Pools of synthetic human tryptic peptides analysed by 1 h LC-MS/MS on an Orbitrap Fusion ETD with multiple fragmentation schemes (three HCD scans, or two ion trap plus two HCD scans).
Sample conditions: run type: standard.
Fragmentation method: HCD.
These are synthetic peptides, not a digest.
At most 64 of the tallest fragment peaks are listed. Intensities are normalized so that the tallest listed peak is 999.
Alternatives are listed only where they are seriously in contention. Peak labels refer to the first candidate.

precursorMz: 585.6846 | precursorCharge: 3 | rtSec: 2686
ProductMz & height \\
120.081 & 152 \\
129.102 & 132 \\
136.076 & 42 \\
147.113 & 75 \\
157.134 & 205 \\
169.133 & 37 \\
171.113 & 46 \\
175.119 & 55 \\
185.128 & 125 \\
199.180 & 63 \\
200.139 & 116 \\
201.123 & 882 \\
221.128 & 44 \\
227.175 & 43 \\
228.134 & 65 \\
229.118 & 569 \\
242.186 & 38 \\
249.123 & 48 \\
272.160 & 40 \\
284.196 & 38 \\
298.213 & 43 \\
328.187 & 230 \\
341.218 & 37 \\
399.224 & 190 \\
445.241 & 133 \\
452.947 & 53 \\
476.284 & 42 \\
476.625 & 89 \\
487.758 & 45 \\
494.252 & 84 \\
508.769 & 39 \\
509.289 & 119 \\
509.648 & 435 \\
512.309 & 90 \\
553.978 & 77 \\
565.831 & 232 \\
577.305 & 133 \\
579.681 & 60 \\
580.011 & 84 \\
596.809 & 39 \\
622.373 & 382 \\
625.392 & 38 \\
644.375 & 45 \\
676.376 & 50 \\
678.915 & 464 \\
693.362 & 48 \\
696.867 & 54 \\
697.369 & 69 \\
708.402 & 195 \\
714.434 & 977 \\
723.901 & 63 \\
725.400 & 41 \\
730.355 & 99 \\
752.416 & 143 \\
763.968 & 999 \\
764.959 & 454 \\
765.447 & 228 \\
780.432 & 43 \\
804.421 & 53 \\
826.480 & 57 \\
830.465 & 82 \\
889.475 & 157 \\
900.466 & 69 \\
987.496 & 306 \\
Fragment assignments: 175.119 y(1); 752.416 y(7); 889.475 y(8); 445.241 y(8)(2+); 509.289 y(9)(2+); 565.831 y(10)(2+); 622.373 y(11)(2+); 678.915 y(12)(2+); 714.434 y(13)(2+); 476.625 y(13)(3+); 763.968 y(14)(2+); 509.648 y(14)(3+); 229.118 b(2); 328.187 b(3); 399.224 b(4); 512.309 b(5); 625.392 b(6); 201.123 a(2); 579.681 precursor-18(3+); 580.011 precursor-17(3+); 157.134 int(AL-28); 171.113 int(VA); 185.128 int(AL); 199.180 int(LL-28); 227.175 int(LL); 242.186 int(LK); 284.196 int(IVA); 298.213 int(ALL)
Assignment: DIVALLLKHGGNVHLR
ID confidence: 0.99
Modifications: none; Elemental formula: C79H135N25O20; Calculated mass: 1754.0315 Da; Error: +0.3 ppm; Backbone bonds with an ion: 9 of 15; Order not fixed by the main ion series: D1-I2, G10-L15